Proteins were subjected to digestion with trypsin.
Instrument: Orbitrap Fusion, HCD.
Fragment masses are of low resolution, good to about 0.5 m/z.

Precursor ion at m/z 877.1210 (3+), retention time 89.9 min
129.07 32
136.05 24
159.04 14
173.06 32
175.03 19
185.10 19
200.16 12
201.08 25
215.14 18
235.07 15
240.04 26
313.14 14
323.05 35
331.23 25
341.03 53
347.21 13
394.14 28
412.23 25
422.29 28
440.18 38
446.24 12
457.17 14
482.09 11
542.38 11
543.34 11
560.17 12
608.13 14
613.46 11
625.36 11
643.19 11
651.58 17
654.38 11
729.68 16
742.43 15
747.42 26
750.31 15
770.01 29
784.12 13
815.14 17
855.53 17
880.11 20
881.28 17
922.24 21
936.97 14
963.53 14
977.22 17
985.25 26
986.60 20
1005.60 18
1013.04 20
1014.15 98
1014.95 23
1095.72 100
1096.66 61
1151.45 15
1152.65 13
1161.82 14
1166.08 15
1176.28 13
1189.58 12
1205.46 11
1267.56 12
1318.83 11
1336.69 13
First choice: [Gln->pyro-Glu]-QQTVYGPLMEYIADNRIHAVSIK (prob. 0.99)
Modified residues: cyclisation to pyroglutamate on the N-terminus; Bonds covered: 10 of 22; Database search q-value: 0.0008; Order not shown by the fragments: Q1-Q2, G6-P7, L8-M9, E10-Y11, I12-I17, H18-A19, S21-K23
Peak annotations: 347.21: y3 | 446.24: y4 | 654.38: y6 | 1336.69: y12 | 815.14: y14++ | 936.97: y16++ | 1014.15: y18++ | 1095.72: y19++ | 240.04: b2 | 341.03: b3 | 440.18: b4 | 129.07: y1-H2O | 323.05: b3-H2O | 643.19: b6-NH3 | 313.14: a3 | 750.31: y13++ or y7-NH3 | 136.05: Imm-Y